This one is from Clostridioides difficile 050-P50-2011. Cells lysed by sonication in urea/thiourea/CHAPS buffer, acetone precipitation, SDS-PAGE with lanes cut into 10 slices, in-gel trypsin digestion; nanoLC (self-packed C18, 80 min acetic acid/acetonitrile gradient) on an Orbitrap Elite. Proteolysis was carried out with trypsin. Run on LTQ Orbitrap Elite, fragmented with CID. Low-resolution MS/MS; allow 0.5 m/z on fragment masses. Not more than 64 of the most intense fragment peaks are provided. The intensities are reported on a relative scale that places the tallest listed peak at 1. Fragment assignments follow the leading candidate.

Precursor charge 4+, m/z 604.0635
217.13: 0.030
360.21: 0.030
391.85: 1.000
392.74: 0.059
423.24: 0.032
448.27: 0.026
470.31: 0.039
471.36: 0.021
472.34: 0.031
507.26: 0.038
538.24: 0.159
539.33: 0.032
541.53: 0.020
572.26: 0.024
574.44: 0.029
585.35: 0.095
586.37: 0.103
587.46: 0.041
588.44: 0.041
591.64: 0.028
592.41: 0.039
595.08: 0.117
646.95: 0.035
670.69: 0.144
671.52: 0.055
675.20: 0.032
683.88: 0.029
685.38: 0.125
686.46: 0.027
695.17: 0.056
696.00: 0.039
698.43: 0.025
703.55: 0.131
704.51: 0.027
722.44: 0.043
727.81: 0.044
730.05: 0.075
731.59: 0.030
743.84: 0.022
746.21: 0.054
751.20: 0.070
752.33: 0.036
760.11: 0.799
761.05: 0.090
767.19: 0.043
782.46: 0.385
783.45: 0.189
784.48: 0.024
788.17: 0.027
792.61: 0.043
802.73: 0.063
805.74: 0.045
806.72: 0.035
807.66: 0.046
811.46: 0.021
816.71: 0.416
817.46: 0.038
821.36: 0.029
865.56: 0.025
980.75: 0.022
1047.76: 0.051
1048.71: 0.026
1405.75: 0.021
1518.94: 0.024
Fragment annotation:
y3: 423.24
y4: 538.24
y5: 685.38
y6: 782.46
y6^2: 391.85
y7^2: 448.27
y11^2: 683.88
b9: 1047.76
b13: 1518.94
b13^2: 760.11
b14^2: 816.71
y4+i: 539.33
y5+i: 686.46
y6+i: 783.45
b9+i: 1048.71
First choice: LIDLSENYVKVDEIPFDFTR
Estimated confidence: 99%
Elemental formula: C111H169N25O35
Precursor mass error: +1.5 ppm
Intensity explained: 59%
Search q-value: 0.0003
Source protein: Magnesium-transporting ATPase, P-type 1 (mgtB, A0A9X8RMH2)
Observed mass: 2412.225 Da
Order not shown by the fragments: L1-V9, K10-E13, F18-R20